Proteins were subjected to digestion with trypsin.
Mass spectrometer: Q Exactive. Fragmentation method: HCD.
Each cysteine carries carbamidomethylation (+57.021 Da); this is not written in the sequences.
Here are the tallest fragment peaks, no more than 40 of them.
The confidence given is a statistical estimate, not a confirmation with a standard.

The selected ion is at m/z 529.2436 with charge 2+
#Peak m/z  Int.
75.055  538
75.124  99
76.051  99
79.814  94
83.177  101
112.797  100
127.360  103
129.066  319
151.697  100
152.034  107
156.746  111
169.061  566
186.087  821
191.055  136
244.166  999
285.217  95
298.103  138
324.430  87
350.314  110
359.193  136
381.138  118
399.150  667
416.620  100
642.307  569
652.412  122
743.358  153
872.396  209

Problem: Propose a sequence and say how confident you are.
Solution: {"GQETPGEDPK": "99%"}

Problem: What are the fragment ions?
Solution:
b2-NH3 169.061
b2 186.087
y2 244.166
b3-NH3 298.103
y3 359.193
b4-NH3 399.150
y6 642.307
y7 743.358
y8 872.396

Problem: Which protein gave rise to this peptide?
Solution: Probable beta-D-xylosidase 6 (BXL6, Q9LXA8, Arabidopsis thaliana), residues 168 to 177 (not unique: other genes encoding it, 3).

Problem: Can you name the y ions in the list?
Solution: y2, y3, y6, y7 and y8.

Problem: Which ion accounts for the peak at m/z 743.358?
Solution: The annotation at m/z 743.358 is y7, which stands for the last 7 residues (TPGEDPK), charge 1+.